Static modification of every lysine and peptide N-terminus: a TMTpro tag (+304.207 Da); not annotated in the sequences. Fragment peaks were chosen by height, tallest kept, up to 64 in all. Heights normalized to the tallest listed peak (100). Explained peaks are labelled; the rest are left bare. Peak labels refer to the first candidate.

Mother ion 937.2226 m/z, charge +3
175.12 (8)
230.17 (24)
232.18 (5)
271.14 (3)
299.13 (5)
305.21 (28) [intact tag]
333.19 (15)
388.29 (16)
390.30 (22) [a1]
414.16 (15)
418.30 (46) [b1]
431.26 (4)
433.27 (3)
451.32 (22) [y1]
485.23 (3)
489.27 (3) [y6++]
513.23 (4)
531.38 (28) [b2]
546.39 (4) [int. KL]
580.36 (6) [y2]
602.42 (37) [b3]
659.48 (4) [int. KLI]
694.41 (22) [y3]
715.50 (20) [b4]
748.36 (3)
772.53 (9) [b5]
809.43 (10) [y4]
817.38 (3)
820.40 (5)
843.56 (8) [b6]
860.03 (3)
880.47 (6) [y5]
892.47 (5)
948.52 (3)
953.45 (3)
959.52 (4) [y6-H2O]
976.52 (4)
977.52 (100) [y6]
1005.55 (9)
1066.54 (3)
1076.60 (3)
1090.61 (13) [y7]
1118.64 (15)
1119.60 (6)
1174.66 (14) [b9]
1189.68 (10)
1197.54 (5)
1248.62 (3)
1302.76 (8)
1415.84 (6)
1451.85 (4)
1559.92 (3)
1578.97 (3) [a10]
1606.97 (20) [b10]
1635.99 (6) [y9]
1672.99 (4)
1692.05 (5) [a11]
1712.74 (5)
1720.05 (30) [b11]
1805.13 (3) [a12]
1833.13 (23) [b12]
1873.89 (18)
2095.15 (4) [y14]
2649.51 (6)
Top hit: ILAIGASEDKLIPADNEK
Match confidence: 99%
Also possible: n/a
Elemental formula: C107[13C]21H216N24[15N]6O38
Matched intensity: 67%
Backbone bonds with an ion: 15 of 17
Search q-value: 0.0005
Organism: Mus musculus
Neutral mass: 2808.646 Da
Specificity: one end was not made by the enzyme

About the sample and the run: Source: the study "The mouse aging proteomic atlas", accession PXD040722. The sample comes from Mus musculus. Proteolysis was carried out with trypsin. Note that the instrument was Orbitrap Fusion Lumos.